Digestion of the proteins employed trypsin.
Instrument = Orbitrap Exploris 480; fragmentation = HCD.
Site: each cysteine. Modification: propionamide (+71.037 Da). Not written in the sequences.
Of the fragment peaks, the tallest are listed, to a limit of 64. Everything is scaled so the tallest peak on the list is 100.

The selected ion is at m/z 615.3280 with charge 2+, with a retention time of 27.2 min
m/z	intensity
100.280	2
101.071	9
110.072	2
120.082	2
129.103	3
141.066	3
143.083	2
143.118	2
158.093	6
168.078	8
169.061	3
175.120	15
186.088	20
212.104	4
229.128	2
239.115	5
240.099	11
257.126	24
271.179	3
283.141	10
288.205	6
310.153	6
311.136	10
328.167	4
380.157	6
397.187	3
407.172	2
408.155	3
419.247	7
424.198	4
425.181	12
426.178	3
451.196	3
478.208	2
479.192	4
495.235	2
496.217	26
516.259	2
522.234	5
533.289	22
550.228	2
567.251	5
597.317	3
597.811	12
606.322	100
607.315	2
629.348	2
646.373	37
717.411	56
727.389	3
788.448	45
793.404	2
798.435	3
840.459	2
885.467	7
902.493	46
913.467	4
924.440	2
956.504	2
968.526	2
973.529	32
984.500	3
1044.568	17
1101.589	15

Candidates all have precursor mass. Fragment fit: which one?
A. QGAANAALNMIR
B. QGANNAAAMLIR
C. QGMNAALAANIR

(A)
In terms of matched b and y ions, the counts are 14 for A, 7 for B and 5 for C.

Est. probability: 0.99
Annotation: 606.322 [parent-H2O++] | 717.411 [y6+] | 902.493 [y8+] | 788.448 [y7+] | 646.373 [y5+] | 973.529 [y9+] | 496.217 [b6-NH3+] | 257.126 [b3+] | 533.289 [y4+] | 186.088 [b2+] | 1044.568 [y10+] | 175.120 [y1+] | 1101.589 [y11+] | 425.181 [b5-NH3+] | 240.099 [b3-NH3+] | 311.136 [b4-NH3+] | 101.071 [a1+] | 168.078 [b2-H2O+] | 885.467 [y8-NH3+] | 419.247 [y3+] | 288.205 [y2+] | 310.153 [b4-H2O+] | 158.093 [a2+] | 239.115 [b3-H2O+] | 567.251 [b7-NH3+] | 328.167 [b4+] | 424.198 [b5-H2O+] | 169.061 [b2-NH3+] | 271.179 [y2-NH3+] | 516.259 [y4-NH3+] | 924.440 [b10-H2O+] | 956.504 [y9-NH3+] | 495.235 [b6-H2O+] | 629.348 [y5-NH3+] | 143.083 [int(AA)] | 793.404 [b9-H2O+] | 229.128 [a3+]